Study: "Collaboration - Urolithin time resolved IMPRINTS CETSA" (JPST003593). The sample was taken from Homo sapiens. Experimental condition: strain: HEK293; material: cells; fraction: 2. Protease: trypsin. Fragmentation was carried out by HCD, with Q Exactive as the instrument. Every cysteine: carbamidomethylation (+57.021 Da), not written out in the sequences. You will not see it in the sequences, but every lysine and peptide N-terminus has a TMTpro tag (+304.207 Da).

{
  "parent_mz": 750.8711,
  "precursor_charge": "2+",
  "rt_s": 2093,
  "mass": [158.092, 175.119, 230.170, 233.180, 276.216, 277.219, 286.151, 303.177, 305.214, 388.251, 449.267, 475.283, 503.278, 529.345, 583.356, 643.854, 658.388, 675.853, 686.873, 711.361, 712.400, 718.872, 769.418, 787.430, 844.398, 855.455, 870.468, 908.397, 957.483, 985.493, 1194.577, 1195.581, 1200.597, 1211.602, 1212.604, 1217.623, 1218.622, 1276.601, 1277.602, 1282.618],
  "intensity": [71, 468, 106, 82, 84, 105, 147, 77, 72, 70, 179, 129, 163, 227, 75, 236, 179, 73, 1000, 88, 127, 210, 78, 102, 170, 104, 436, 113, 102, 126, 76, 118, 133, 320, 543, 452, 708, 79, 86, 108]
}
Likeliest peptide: M[+15.9949]DM[+15.9949]EEIIQR
Match confidence: 0.99
Mods: oxidation on M1 and oxidation on M3
Elemental formula: C55[13C]7H106N14[15N]2O22S2
Precursor error: -0.5 ppm
Backbone bonds with an ion: 5 of 8
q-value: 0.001
Assignments: 158.092: y1-NH3+, 175.119: y1+, 286.151: y2-NH3+, 303.177: y2+, 305.214: whole tag, 503.278: b2-CH4SO+, 529.345: y4+, 658.388: y5+, 718.872: precursor-CH4SO++, 769.418: y6-H2O+, 787.430: y6+, 870.468: y7-CH4SO+, 908.397: b5-CH4SO+, 985.493: y8-CH4SO+